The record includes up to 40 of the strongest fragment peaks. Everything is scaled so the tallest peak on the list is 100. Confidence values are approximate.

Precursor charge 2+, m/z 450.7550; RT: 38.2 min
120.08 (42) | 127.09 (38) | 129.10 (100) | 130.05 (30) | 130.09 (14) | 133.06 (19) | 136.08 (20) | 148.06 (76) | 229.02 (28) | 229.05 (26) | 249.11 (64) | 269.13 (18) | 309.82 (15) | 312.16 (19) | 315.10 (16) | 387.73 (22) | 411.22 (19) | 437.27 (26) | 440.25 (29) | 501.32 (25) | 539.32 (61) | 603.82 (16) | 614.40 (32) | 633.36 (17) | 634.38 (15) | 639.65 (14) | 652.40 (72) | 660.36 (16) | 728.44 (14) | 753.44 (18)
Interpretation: KPDVVITE
Confidence: probable
Other possibilities: KAPLEITE, outside chance
PTMs: none
Chemical formula: C40H69N9O14
Calculated monoisotopic mass: 899.4964 Da
Share of listed intensity explained: 38%
Taxon: Homo sapiens
Neutral mass: 899.495 Da
Order not fixed by the main ion series: K1-V4
Ion assignments (first sequence): 148.06 [y1] | 652.40 [b6] | 249.11 [y2] | 539.32 [b5] | 130.05 [y1-H2O] | 440.25 [b4] | 411.22 [int(PDVV)]

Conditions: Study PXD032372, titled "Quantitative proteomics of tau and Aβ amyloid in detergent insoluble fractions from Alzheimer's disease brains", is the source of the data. The biological material was derived from Homo sapiens. Sample details: material: frontal cortex; clinical group: Alzheimer's disease. Proteolytic enzyme: Lys-N. Fragmentation was carried out by HCD, with Orbitrap Eclipse as the instrument.